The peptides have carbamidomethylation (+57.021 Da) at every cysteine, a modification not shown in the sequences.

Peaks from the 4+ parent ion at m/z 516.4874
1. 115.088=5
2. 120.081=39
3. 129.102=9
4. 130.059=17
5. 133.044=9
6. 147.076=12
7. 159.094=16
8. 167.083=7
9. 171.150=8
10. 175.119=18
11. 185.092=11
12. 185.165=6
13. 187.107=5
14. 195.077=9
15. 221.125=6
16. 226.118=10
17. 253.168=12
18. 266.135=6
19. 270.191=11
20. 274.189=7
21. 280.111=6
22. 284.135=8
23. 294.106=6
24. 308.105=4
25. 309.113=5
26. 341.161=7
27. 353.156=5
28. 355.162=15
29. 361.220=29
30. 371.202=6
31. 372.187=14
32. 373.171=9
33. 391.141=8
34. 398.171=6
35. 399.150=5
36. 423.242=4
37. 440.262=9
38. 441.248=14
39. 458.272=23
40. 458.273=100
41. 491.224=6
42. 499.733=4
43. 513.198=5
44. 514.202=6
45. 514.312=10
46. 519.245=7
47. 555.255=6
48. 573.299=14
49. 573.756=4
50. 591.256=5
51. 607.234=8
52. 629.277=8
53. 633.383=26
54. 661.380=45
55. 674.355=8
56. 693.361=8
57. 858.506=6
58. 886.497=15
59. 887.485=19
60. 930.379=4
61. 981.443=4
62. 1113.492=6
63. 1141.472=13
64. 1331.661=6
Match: NPDADKGPWCFTTDPSVR (secure, 99%)
PTMs: only the fixed ones
Elemental formula: C89H131N25O30S
Share of listed intensity explained: 34%
Bonds covered: 9 of 17
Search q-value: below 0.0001
Precursor neutral mass: 2061.920 Da
Order not fixed by the main ion series: N1-A4, K6-W9, F11-T13
Annotated peaks:
120.081	imm. F
133.044	imm. C(cam)
159.094	imm. W
175.119	y1
195.077	b2-NH3
221.125	y4-NH3 2+
274.189	y2
341.161	int. GPW
361.220	y3
372.187	int. ADKG
398.171	b4
399.150	int. PDAD
440.262	y4-H2O
441.248	y4-NH3
458.272	y4
491.224	b9 2+
513.198	b5
573.299	y5
981.443	b9
1141.472	b10

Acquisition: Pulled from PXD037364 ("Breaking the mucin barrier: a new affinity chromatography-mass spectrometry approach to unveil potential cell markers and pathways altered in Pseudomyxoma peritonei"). Organisms in this study: Homo sapiens and Trypanosoma cruzi cruzi. For digestion, trypsin was used. The peptides were measured on TripleTOF 6600.